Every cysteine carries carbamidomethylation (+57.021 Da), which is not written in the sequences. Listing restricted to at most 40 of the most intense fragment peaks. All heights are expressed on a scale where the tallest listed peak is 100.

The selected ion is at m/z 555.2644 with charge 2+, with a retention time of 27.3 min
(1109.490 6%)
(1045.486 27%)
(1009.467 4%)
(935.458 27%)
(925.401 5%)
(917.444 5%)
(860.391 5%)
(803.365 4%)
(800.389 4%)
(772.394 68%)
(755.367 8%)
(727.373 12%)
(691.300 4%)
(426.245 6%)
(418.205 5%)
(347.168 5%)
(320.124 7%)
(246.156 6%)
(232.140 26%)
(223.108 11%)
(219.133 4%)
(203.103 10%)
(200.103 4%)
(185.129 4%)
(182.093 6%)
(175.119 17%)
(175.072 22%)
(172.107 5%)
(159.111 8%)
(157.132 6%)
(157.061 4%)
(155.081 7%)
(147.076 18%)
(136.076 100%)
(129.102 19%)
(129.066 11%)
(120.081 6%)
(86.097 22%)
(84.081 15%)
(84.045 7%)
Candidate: IASFSGDEQR
Confidence in the match: 0.90
Modified residues: none; Molecular formula: C46H72N14O18; Calculated monoisotopic mass: 1108.5149 Da; Error: -0.6 ppm; Intensity explained: 13%; Bond coverage: 3 of 9; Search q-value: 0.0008; Protein: Phytanoyl-CoA dioxygenase (LOC112290019, A9SWG7); Residues: 192-201; Neutral mass: 1108.514 Da; Residues the ladder does not order: I1-A2, S3-F4, S5-Q9
Peak labels:
(1109.490 6%) (unknown)
(1045.486 27%) (unknown)
(1009.467 4%) (unknown)
(935.458 27%) (unknown)
(925.401 5%) (y8)
(917.444 5%) (unknown)
(860.391 5%) (unknown)
(803.365 4%) (unknown)
(800.389 4%) (unknown)
(772.394 68%) (unknown)
(755.367 8%) (unknown)
(727.373 12%) (unknown)
(691.300 4%) (y6)
(426.245 6%) (unknown)
(418.205 5%) (unknown)
(347.168 5%) (unknown)
(320.124 7%) (unknown)
(246.156 6%) (unknown)
(232.140 26%) (unknown)
(223.108 11%) (unknown)
(219.133 4%) (unknown)
(203.103 10%) (unknown)
(200.103 4%) (unknown)
(185.129 4%) (b2)
(182.093 6%) (unknown)
(175.119 17%) (y1)
(175.072 22%) (unknown)
(172.107 5%) (unknown)
(159.111 8%) (unknown)
(157.132 6%) (a2)
(157.061 4%) (unknown)
(155.081 7%) (unknown)
(147.076 18%) (unknown)
(136.076 100%) (unknown)
(129.102 19%) (unknown)
(129.066 11%) (unknown)
(120.081 6%) (immonium F)
(86.097 22%) (immonium L/I)
(84.081 15%) (unknown)
(84.045 7%) (immonium E-H2O)

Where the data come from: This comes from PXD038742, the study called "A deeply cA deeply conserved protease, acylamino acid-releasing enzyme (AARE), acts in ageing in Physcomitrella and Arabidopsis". The study examines the role of acylamino acid-releasing enzymes (AARE), proteases acting on oxidized proteins, in plant ageing in the moss Physcomitrella and in Arabidopsis. Proteomics here covers immunoprecipitations of Citrine-tagged PpAARE isoforms from Physcomitrella protonema to identify the tagged protein and its interaction partners, including other AARE isoforms. Sample conditions: organism: Physcomitrella patens. Digestion of the proteins employed trypsin. The data come from Q Exactive.